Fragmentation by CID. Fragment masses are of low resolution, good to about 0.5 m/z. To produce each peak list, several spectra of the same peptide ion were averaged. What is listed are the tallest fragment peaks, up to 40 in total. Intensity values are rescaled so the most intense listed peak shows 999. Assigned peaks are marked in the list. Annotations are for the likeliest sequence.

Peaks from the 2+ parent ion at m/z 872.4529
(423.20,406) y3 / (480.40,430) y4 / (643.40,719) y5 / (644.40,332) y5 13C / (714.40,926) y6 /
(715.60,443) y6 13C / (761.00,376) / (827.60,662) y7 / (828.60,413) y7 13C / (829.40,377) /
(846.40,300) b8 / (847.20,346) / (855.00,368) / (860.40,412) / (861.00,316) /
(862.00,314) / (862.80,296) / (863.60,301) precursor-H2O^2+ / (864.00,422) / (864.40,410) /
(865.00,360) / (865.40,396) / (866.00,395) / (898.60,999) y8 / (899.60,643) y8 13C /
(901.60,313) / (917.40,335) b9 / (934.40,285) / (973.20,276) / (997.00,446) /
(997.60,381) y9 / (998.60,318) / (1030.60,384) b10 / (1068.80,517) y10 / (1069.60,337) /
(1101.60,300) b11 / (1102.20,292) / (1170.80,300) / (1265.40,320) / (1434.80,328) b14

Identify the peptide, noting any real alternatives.
LMNDTTAVALAYGIYK
Est. probability: 99%

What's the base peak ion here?
At m/z 898.60: y8, corresponding to the last 8 residues (ALAYGIYK), charge 1+.